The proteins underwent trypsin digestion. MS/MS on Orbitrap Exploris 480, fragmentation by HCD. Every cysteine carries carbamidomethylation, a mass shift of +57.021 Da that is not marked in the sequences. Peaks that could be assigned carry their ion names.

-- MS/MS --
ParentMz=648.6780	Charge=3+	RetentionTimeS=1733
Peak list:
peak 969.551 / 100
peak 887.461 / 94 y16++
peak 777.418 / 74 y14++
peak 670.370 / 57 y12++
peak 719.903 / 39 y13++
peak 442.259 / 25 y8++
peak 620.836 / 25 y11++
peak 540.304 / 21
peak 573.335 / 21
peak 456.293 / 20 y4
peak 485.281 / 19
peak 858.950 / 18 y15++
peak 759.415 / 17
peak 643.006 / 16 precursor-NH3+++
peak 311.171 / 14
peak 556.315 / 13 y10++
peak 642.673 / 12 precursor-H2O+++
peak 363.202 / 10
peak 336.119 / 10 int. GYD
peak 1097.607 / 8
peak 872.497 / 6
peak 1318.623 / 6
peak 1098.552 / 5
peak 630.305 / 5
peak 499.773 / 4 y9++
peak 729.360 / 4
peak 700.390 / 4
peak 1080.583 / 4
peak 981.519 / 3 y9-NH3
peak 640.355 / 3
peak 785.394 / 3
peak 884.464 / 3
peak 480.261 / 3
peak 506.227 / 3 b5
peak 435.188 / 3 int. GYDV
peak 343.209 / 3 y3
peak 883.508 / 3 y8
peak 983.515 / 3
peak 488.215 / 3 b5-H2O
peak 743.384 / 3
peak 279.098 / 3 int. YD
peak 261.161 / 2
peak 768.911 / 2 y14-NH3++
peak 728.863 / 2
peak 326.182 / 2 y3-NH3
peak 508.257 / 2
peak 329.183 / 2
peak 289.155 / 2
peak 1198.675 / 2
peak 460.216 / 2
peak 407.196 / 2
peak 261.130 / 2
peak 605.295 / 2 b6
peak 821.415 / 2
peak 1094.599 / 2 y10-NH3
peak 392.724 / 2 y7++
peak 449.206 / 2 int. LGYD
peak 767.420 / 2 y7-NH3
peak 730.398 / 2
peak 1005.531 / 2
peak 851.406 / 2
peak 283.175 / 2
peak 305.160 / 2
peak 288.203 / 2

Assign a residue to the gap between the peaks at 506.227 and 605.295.
For a gap of 99.068, the match is valine (V), with residue mass 99.068.

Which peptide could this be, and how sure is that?
GLGYDVVEIDVGRDLPAR
Estimated probability: 0.99
Probably co-isolated: VTQPLWGEVLR (2+), giving y2 288.203, b3 329.183, y5 573.335, y6 759.415, y7 872.497, y8 969.551, y9 1097.607